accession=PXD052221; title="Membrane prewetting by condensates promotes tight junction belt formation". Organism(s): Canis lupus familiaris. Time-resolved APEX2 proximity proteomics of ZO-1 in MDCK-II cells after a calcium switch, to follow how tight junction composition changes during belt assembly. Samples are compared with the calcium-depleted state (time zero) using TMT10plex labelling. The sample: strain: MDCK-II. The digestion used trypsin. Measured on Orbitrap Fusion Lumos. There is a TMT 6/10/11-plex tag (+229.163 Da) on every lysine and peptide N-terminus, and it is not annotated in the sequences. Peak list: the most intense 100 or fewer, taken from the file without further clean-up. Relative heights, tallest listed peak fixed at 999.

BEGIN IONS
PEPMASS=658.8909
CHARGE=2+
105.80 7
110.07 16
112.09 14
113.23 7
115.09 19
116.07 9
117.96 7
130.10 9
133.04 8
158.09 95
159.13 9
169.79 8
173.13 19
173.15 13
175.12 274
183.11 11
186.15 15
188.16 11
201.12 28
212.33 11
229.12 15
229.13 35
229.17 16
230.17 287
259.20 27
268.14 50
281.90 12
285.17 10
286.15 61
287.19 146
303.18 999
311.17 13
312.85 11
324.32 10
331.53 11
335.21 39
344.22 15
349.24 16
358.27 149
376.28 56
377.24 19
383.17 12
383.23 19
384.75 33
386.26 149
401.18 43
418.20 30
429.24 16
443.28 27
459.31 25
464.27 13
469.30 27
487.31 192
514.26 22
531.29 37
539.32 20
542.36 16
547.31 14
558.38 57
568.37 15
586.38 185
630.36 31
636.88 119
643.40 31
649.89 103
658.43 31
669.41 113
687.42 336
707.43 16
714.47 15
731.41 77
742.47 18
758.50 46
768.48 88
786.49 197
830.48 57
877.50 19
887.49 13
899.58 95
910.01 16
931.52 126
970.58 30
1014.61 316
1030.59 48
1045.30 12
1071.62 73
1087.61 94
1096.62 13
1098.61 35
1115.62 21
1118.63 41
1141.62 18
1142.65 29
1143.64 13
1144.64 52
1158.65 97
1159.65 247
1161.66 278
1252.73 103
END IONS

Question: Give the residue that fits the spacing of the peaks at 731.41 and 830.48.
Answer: The gap amounts to 99.07; the matching residue is valine (V) at residue mass 99.07.

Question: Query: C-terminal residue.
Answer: R, that is, arginine.

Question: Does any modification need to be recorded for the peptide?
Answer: Negative.

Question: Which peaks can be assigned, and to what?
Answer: 175.12 y1+ +R, 303.18 y3+ +GA, 418.20 y4+ +D, 531.29 y5+ +L, 630.36 y6+ +V, 731.41 y7+ +T, 830.48 y8+ +V, 931.52 y9+ +T, 1030.59 y10+ +V, 287.19 b1+ +G, 386.26 b2+ +V, 487.31 b3+ +T, 586.38 b4+ +V, 687.42 b5+ +T, 786.49 b6+ +V, 899.58 b7+ +L, 1014.61 b8+ +D, 1071.62 b9+ +G, 1142.65 b10+ +A, 158.09 y1-NH3+, 229.13 y2-NH3+, 285.17 y3-H2O+, 286.15 y3-NH3+, 401.18 y4-NH3+, 514.26 y5-NH3+, 469.30 b3-H2O+, 568.37 b4-H2O+, 669.41 b5-H2O+, 768.48 b6-H2O+, 259.20 a1+, 358.27 a2+, 459.31 a3+, 558.38 a4+, 758.50 a6+, 649.89 p-H2O++, 173.13 int. VT-CO, 183.11 int. VT-H2O, 201.12 int. VT, 229.12 int. LD, 429.24 int. TVLD, 112.09 immonium R-NH3, 230.17 cleaved tag

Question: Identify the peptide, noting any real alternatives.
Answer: GVTVTVLDGAR 0.99